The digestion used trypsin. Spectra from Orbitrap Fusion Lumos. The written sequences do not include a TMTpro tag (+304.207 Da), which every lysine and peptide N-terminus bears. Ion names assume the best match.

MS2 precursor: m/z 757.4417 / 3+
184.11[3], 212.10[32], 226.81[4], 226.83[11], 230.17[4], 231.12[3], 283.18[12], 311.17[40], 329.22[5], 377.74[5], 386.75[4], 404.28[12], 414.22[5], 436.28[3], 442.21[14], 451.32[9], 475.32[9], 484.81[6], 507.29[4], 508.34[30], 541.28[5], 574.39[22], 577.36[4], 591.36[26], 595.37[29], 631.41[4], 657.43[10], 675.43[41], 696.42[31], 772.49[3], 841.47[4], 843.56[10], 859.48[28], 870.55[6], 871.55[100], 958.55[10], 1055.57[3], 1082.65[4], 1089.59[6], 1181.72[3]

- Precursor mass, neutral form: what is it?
  2269.303 Da, which is the difference m/z − 1.00728 multiplied by 3.

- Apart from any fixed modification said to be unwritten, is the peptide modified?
  Modifications to report: none.

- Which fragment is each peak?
  451.32,y1
508.34,y2
595.37,y3
696.42,y4
859.48,y5
958.55,y6
1089.59,y7
404.28,b1
475.32,b2
574.39,b3
675.43,b4
772.49,b5
871.55,b6
1082.65,b8
1181.72,b9
577.36,y3-H2O
841.47,y5-H2O
657.43,b4-H2O
843.56,a6
184.11,int PN-CO
212.10,int PN
231.12,int VM
311.17,int VPN
442.21,int PNVM
507.29,int PVPNV
541.28,int PNVMV

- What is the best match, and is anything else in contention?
  VAVTPVPNVMVYTSGK (prob. 99%)

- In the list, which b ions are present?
  b1, b2, b3, b4, b5, b6, b8 and b9.

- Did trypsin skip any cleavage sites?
  No.

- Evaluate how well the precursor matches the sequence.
  With a calculated m/z of 757.4407, the error comes to +1.4 ppm.